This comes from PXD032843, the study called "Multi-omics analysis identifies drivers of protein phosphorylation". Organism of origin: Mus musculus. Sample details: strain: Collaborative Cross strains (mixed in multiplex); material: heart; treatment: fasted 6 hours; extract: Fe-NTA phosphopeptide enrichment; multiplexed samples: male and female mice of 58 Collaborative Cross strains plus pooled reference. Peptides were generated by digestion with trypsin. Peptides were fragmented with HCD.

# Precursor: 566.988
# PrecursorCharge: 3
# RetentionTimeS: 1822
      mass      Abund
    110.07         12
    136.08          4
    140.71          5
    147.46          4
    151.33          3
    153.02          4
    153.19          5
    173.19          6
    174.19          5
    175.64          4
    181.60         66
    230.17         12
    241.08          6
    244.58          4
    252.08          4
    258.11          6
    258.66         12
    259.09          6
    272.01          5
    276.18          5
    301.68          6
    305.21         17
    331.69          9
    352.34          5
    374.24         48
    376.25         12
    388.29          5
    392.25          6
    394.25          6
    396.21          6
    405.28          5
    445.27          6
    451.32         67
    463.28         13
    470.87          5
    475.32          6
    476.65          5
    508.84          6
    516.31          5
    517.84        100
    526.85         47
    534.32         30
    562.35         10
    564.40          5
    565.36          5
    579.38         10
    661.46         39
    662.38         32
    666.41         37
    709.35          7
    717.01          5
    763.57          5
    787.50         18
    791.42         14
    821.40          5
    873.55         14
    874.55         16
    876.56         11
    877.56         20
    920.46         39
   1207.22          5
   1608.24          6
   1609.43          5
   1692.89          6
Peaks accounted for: 451.32 [y1+] | 920.46 [b6+] | 666.41 [y3+] | 662.38 [b4+] | 534.32 [b3+] | 305.21 [cleaved tag] | 791.42 [b5+] | 463.28 [b2+] | 376.25 [b1+] | 579.38 [y2+] | 562.35 [y2-NH3+] | 445.27 [b2-H2O+] | 516.31 [b3-H2O+]
Leading candidate: (tmtpro)-ASAQEEISQK(tmtpro) (0.99)
Modified residues: a TMTpro tag on the N-terminus and a TMTpro tag on K10
Molecular formula: C60[13C]14H125N15[15N]4O25
Monoisotopic mass: 1697.9445 Da
Intensity explained: 32%
Bonds covered: 9 of 9
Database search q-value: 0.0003
Source protein: Titin (Ttn, A2ASS6)
Taxon: Mus musculus
Measured neutral mass: 1697.942 Da